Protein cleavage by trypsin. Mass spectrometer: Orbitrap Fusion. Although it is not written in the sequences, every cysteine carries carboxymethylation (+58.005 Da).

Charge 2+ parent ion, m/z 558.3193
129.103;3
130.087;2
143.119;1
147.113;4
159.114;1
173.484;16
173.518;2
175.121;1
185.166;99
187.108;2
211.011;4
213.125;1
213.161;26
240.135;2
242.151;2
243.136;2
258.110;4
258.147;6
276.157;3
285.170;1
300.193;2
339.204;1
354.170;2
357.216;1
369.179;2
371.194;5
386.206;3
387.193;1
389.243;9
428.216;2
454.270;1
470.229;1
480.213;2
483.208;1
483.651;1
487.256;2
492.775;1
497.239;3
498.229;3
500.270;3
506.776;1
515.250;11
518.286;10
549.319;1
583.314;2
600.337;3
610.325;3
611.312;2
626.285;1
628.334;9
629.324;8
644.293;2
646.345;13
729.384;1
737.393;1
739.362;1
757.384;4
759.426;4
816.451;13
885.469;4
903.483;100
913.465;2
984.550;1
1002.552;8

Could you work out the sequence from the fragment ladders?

Precursor: m/z 558.3193; charge: 2+; neutral mass: 1114.624 Da.

y ions read from the C-terminal end; the starting point is water plus a proton (19.018):
y1 147.113: +128.095 = K
y2 276.157: +129.044 = E
y3 389.243: +113.086 = L/I
y4 518.286: +129.043 = E
y5 646.345: +128.059 = Q
y6 759.426: +113.081 = L/I
y7 816.451: +57.025 = G
y8 903.483: +87.032 = S
y9 1002.552: +99.069 = V
From the last y ion to the whole peptide (MH+): 113.08 = L/I

b ions read from the N-terminal end; the starting point is a proton (1.007):
b2 213.161: +212.154 = a mass that would fit L/I + V
b3 300.193: +87.032 = S
b4 357.216: +57.023 = G

Matched to LVSGIQELEK, 1114.623 Da calc. Telling L from I takes more than these masses.

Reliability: very strong
Peak identities: {"y1-H2O": 129.103, "y1-NH3": 130.087, "y1": 147.113, "int. VS-CO": 159.114, "a2": 185.166, "int. VS": 187.108, "b2": 213.161, "int. IQ": 242.151, "int. EL": 243.136, "int. QE": 258.110, "y2-H2O": 258.147, "y2": 276.157, "b3": 300.193, "b4-H2O": 339.204, "b4": 357.216, "int. IQE": 371.194, "int. SGIQ": 386.206, "y3": 389.243, "int. GIQE": 428.216, "y9-H2O++": 492.775, "y4-H2O": 500.270, "y4": 518.286, "precursor-H2O++": 549.319, "y5-H2O": 628.334, "y5-NH3": 629.324, "y5": 646.345, "y6": 759.426, "y7": 816.451, "y8-H2O": 885.469, "y8": 903.483, "y9-H2O": 984.550, "y9": 1002.552}